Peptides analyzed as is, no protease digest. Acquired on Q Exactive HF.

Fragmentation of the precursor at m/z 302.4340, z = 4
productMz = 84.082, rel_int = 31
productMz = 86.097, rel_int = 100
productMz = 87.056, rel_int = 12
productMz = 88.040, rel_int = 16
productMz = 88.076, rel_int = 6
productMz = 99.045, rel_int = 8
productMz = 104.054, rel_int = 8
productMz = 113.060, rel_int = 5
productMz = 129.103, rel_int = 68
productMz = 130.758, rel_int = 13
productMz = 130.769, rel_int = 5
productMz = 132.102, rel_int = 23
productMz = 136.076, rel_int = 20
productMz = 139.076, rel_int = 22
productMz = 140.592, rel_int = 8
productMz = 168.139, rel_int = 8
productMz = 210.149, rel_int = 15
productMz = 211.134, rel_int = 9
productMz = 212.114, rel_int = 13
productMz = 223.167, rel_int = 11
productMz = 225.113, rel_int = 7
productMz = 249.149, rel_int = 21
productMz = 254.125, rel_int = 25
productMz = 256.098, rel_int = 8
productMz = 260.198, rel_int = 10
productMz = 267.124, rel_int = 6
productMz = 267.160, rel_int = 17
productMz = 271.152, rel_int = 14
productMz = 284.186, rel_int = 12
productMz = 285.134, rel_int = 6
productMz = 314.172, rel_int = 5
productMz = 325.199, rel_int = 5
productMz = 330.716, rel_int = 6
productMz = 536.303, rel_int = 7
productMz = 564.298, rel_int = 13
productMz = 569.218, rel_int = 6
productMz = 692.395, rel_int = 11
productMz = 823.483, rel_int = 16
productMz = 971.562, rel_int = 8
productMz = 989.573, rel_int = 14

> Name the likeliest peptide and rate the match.
NRIYRMIKL, probability 0.99

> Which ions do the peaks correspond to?
132.102: y1 +L; 260.198: y2 +K; 330.716: y5++ +RMI; 823.483: y6 +Y; 271.152: b2 +NR; 254.125: b2-NH3; 87.056: a1; 564.298: IYRM internal; 84.082: K-NH3 immonium; 86.097: L/I immonium; 104.054: M immonium; 136.076: Y immonium

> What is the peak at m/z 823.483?
m/z 823.483 is labelled y6, which refers to the last 6 residues (YRMIKL), charge 1+.

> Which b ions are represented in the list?
b2.